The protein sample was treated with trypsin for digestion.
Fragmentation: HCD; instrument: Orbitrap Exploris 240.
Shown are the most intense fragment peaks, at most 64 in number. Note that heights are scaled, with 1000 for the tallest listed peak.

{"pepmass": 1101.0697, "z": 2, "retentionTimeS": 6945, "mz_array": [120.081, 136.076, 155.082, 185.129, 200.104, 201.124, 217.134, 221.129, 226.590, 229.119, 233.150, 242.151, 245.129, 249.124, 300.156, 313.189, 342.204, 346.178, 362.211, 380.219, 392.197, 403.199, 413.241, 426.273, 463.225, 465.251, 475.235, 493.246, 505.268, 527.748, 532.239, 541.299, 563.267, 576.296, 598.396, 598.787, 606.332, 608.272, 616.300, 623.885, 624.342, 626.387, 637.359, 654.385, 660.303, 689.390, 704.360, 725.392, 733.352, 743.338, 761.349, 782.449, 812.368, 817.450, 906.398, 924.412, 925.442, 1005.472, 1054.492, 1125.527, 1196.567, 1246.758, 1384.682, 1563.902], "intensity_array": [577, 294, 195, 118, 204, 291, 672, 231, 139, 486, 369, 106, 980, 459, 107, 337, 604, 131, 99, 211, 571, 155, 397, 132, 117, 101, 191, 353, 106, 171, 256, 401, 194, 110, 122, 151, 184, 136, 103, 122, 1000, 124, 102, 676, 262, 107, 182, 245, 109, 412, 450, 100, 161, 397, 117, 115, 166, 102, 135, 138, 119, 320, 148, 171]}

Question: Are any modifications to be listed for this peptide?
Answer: No.

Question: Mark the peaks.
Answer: 120.08 [imm. F] | 136.08 [imm. Y] | 201.12 [a2] | 229.12 [b2] | 233.15 [y2] | 313.19 [int. LAQ] | 342.20 [b3] | 346.18 [int. TPF] | 362.21 [y3-H2O] | 380.22 [y3] | 392.20 [int. PFF] | 403.20 [int. PSFA] | 413.24 [b4] | 426.27 [int. LLAQ] | 493.25 [int. TPFF] | 532.24 [int. PSFAE] | 541.30 [b5] | 606.33 [y5-H2O] | 624.34 [y5] | 626.39 [a6] | 637.36 [b6-NH3] | 654.39 [b6] | 725.39 [y6] | 817.45 [b7] | 1384.68 [y13]

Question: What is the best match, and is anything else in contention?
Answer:
* DLLAQLYPSFAEGATPFFTL (confidence 0.99)

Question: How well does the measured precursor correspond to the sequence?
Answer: m/z calculated: 1101.0619. Resulting error: +7.1 ppm.